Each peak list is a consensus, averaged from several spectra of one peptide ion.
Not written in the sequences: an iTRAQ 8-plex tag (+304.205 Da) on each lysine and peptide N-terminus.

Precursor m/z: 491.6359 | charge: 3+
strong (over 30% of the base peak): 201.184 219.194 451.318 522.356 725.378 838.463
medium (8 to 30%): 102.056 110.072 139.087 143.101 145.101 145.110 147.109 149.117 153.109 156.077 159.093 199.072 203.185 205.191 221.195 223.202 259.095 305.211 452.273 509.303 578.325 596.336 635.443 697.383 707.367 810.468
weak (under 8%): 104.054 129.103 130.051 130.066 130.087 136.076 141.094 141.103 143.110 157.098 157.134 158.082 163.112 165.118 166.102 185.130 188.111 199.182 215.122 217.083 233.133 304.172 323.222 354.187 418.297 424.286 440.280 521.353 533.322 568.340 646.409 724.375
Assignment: FGSELLAK
Reliability: confident, 99%
Other possibilities: -
Modified residues: only the fixed ones
Elemental formula: C54[13C]14H113N15[15N]2O18
Explained intensity: 53%
Bonds covered: 6 of 7
Protein's organism: Escherichia coli
Explained peaks:
102.056  immonium E
157.134  internal LA-28
185.130  internal LA
199.072  internal SE-18
217.083  internal SE
305.211  cleaved tag
424.286  a_1
451.318  y_1
509.303  b_2
522.356  y_2
568.340  a_3
578.325  b_3-18
596.336  b_3
635.443  y_3
697.383  a_4
707.367  b_4-18
725.378  b_4
810.468  a_5
838.463  b_5

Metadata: Species: Escherichia coli. Fragmentation by HCD.